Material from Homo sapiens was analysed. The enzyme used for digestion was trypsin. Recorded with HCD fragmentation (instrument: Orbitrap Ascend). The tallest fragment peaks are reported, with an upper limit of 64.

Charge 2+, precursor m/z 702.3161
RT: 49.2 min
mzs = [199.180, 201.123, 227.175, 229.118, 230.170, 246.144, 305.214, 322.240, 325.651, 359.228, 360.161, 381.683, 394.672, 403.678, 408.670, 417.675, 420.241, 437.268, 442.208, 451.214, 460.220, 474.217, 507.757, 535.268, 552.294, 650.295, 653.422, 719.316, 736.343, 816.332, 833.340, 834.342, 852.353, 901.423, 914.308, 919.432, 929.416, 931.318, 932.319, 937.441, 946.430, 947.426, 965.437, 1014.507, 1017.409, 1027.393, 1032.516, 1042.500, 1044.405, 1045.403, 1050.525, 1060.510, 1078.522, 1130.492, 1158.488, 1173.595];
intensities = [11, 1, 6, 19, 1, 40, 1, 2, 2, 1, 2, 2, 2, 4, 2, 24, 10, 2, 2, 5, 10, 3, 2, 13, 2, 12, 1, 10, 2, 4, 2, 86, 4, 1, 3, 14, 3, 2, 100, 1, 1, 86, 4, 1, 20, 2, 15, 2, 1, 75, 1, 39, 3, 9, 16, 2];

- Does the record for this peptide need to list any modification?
  Yes. To report: a TMTpro tag on the N-terminus and phosphorylation on S4.

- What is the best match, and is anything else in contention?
  (tmtpro)-DDDS(ph)DLILN 99%

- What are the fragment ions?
  199.180 = int. LI-CO, 227.175 = int. LI, 229.118 = y2-NH3, 246.144 = y2, 305.214 = cleaved tag, 359.228 = y3, 420.241 = b1, 535.268 = b2, 650.295 = b3, 719.316 = b4-H3PO4, 834.342 = b5-H3PO4, 914.308 = b5-H2O, 932.319 = b5, 947.426 = b6-H3PO4, 1017.409 = a6, 1027.393 = b6-H2O, 1045.403 = b6, 1060.510 = b7-H3PO4, 1130.492 = a7, 1158.488 = b7, 1173.595 = b8-H3PO4

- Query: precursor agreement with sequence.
  The calculated m/z comes out at 702.3168, for an error of -0.9 ppm.

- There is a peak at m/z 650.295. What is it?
  The peak at m/z 650.295 is the ion b3, which here means the first 3 residues (DDD), charge 1+.